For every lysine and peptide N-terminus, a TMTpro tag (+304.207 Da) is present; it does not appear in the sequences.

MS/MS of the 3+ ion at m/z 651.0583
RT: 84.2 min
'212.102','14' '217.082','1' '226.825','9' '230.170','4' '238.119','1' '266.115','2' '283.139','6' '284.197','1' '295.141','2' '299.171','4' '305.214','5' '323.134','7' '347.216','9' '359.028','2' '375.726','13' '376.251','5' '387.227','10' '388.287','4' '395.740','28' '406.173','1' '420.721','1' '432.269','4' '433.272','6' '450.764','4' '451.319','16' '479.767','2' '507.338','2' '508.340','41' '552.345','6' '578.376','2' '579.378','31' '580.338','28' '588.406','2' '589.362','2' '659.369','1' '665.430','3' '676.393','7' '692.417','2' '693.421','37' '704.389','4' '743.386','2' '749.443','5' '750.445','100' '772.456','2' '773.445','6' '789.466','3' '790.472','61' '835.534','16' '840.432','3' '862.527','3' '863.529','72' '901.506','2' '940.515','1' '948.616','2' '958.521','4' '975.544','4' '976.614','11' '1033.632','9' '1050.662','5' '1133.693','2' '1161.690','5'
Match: AGFLGLIGQPNAGK
Certainty: very strong
PTMs: only the fixed ones; Theoretical neutral mass: 1950.1548 Da; Matched intensity: 85%; Bonds covered: 13 of 13; Source protein: GTPase Era (era, Q6MLR4); Species: Bdellovibrio bacteriovorus; Residues the ladder does not order: none
Peak assignments:
- int. PN, 212.10
- int. GQP, 283.14
- int. LGL, 284.20
- int. IGQ, 299.17
- tag ion, 305.21
- y4(2+), 347.22
- b1, 376.25
- y5-17(2+), 387.23
- y5(2+), 395.74
- b2, 433.27
- y1, 451.32
- y7-17(2+), 479.77
- y2, 508.34
- a3, 552.35
- y3, 579.38
- b3, 580.34
- a4, 665.43
- y4-17, 676.39
- b4, 693.42
- b5, 750.45
- y5-17, 773.45
- y5, 790.47
- a6, 835.53
- b6, 863.53
- y6-17, 901.51
- a7, 948.62
- y7-17, 958.52
- y7, 975.54
- b7, 976.61
- b8, 1033.63
- a9, 1133.69
- b9, 1161.69

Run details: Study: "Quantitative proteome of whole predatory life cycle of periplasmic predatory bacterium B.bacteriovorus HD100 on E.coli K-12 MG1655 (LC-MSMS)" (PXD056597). The analysed material came from Bdellovibrio bacteriovorus HD100. The protease used was trypsin. Instrument of acquisition: Orbitrap Fusion Lumos.